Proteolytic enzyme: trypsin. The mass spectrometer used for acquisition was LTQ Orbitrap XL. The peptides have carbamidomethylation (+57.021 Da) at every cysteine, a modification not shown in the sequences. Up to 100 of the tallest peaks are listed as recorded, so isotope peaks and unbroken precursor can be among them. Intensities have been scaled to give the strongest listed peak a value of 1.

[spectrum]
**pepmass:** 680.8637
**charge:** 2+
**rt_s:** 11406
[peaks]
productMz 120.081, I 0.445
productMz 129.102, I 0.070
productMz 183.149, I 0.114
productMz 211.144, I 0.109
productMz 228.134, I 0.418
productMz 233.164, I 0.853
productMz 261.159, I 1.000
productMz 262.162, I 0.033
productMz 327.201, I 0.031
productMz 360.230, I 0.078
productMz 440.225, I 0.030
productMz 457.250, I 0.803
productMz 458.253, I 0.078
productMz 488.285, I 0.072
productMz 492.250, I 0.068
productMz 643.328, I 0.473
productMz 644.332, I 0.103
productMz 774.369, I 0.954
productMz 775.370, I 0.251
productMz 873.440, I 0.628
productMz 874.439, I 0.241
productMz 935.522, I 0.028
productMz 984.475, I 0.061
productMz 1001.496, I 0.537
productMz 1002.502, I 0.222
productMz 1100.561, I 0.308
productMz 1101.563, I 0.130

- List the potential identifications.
  FLVQVMWPQGR 99%

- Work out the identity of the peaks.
  immonium F = 120.08; int VQ = 228.13; a(2) = 233.16; b(2) = 261.16; b(2) M+1 = 262.16; int VQV = 327.20; b(3) = 360.23; y(4)-NH3 = 440.23; y(4) = 457.25; y(4) M+1 = 458.25; b(4) = 488.29; y(5) = 643.33; y(5) M+1 = 644.33; y(6) = 774.37; y(6) M+1 = 775.37; y(7) = 873.44; y(7) M+1 = 874.44; y(8)-NH3 = 984.48; y(8) = 1001.50; y(8) M+1 = 1002.50; y(9) = 1100.56; y(9) M+1 = 1101.56

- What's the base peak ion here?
  m/z 261.159 is labelled b(2), which refers to the first 2 residues (FL), charge 1+.

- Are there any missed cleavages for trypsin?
  No missed cleavages.

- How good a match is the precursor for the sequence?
  Since the calculated m/z is 680.8634, the error works out to +0.5 ppm.

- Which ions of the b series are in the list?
  b2, b3 and b4.